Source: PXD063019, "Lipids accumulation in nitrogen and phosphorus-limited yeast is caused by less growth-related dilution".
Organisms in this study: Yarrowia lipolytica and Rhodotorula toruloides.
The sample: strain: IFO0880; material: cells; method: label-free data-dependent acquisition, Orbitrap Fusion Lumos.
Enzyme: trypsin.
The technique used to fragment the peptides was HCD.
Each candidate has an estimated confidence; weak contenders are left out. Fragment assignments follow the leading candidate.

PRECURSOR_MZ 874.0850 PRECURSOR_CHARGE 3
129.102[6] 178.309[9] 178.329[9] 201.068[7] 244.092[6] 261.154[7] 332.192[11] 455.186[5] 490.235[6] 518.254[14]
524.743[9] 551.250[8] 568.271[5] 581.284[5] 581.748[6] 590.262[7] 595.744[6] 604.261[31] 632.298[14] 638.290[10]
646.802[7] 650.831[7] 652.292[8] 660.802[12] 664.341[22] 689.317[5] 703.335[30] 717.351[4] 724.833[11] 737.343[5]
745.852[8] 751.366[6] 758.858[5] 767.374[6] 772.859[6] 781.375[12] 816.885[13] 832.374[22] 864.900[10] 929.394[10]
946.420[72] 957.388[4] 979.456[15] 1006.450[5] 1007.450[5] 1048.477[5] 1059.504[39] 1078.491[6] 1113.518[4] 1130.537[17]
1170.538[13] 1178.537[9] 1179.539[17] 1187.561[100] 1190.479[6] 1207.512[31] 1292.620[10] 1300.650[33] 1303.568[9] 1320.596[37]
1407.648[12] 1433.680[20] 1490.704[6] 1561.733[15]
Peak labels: {"129.102": "y1-H2O", "244.092": "int. EN", "261.154": "y2", "332.192": "y3", "490.235": "b9++", "518.254": "y5", "551.250": "b5", "595.744": "b10-NH3++", "604.261": "b10++", "632.298": "y6", "650.831": "y13++", "652.292": "b11-NH3++", "660.802": "b11++", "664.341": "b6", "703.335": "y7", "717.351": "b12++", "737.343": "b13-NH3++", "745.852": "b13++", "751.366": "b7", "772.859": "b14-NH3++", "781.375": "b14++", "832.374": "y8", "929.394": "y9-NH3", "946.420": "y9", "979.456": "b9", "1059.504": "y10", "1113.518": "y11-NH3", "1130.537": "y11", "1170.538": "y12-NH3", "1187.561": "y12", "1190.479": "b10-NH3", "1207.512": "b10", "1300.650": "y13", "1303.568": "b11-NH3", "1320.596": "b11", "1433.680": "b12", "1490.704": "b13", "1561.733": "b14"}
Leading candidate: GHLENISNNC[Nethylmaleimide]LIGAINEANGEANK
Estimated confidence: 99%
Also possible: n/a
Modifications: N-ethylmaleimide on C10
Formula: C108H174N34O40S
Explained intensity: 77%
Stretches of unproven order: G1-N5, G20-E21, N23-K24